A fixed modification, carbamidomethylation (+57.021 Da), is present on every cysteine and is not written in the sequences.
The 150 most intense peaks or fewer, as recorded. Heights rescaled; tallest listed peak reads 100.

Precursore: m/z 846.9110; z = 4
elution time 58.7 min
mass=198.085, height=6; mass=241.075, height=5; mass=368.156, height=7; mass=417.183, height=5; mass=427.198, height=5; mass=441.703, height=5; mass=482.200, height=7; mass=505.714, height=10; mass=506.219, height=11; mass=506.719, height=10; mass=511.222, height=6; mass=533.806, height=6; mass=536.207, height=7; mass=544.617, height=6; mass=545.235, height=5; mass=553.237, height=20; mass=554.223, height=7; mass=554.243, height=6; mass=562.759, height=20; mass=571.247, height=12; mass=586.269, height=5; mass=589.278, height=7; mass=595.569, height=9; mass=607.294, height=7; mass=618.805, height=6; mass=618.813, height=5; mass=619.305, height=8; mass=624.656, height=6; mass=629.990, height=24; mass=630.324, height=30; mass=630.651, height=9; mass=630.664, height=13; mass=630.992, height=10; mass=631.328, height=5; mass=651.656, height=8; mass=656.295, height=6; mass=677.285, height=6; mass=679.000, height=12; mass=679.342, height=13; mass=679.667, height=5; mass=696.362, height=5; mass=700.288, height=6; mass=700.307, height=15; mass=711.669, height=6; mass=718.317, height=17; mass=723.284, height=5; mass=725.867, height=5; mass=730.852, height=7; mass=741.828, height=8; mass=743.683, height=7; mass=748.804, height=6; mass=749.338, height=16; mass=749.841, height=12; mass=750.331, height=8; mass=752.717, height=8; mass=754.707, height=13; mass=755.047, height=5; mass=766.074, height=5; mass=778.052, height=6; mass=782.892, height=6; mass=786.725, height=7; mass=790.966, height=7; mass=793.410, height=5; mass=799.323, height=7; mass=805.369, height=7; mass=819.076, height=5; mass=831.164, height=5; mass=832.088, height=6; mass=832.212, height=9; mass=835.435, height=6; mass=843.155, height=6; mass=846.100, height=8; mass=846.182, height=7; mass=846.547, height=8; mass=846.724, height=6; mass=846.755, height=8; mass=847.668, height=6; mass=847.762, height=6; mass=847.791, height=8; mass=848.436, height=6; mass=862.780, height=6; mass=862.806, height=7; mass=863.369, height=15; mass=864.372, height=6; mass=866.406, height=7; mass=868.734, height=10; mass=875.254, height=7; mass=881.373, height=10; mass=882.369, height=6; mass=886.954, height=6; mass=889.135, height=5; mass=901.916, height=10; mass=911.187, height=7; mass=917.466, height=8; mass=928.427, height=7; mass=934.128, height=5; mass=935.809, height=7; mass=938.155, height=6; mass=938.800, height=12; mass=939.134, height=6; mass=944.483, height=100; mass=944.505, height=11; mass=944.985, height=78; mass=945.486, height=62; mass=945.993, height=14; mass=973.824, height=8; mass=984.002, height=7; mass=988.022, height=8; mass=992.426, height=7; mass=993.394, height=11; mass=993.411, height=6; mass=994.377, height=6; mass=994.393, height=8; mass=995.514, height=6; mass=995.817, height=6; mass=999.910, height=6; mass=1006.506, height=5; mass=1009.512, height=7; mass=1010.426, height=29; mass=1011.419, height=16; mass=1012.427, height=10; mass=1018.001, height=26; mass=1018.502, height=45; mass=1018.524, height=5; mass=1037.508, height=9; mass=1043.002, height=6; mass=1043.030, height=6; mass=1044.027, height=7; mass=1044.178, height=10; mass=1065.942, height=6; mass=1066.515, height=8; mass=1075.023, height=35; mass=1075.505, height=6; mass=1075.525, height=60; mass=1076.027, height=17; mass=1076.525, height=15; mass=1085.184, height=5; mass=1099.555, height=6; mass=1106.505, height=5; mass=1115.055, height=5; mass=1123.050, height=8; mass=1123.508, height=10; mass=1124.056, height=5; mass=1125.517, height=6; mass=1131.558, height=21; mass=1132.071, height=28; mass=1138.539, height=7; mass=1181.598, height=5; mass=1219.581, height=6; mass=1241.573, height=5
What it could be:
1) EQQNAFYEILNM(+15.99)PNLNEEQRN(+0.98)GFIQSLK (confidence 0.50)
2) EQQNAFYEILNM(+15.99)PNLN(+0.98)EEQRNGFIQSLK (confidence 0.10)
3) EQQNAFYEILNM(+15.99)PN(+0.98)LNEEQRNGFIQSLK (confidence 0.10)
4) EQQNAFYEILNM(+15.99)PNLNEEQRNGFIQ(+0.98)SLK (confidence 0.05)
Peak assignments under the best match: 944.483 is y16++ | 629.990 is y16+++ | 1018.001 is y17++ | 679.000 is y17+++ | 1075.023 is y18++ | 1131.558 is y19++ | 754.707 is y19+++ | 938.800 is y23+++ | 571.247 is b5 | 718.317 is b6 | 881.373 is b7 | 1010.426 is b8 | 1123.508 is b9 | 886.954 is y15-H2O++ | 1043.030 is y18-CH4SO++ | 1066.515 is y18-NH3++ | 1123.050 is y19-NH3++ | 368.156 is b3-H2O | 482.200 is b4-H2O | 553.237 is b5-H2O | 554.223 is b5-NH3 | 700.307 is b6-H2O | 863.369 is b7-H2O | 992.426 is b8-H2O | 993.394 is b8-NH3 | 1219.581 is b10-NH3 | 511.222 is internal-AFYE | 554.243 is b5-H2O M+1 | 630.324 is y16+++ M+1 | 630.664 is y16+++ M+2 | 755.047 is y19+++ M+1 | 864.372 is b7-H2O M+1 | 882.369 is b7 M+1 | 939.134 is y23+++ M+1 | 944.985 is y16++ M+1 | 945.486 is y16++ M+2 | 945.993 is y16++ M+3 | 994.393 is b8-NH3 M+1 | 1018.502 is y17++ M+1 | 1075.525 is y18++ M+1 | 1076.027 is y18++ M+2 | 1076.525 is y18++ M+3

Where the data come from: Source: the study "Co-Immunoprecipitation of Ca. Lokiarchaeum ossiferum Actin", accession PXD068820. The sample was obtained from Candidatus Lokiarchaeum ossiferum. Conditions of this sample: material: formaldehyde-crosslinked cell lysate; treatment: IgG beads (control); extract: immunoprecipitation, on-bead digest. Protease for the digest: trypsin. The instrument used was timsTOF HT.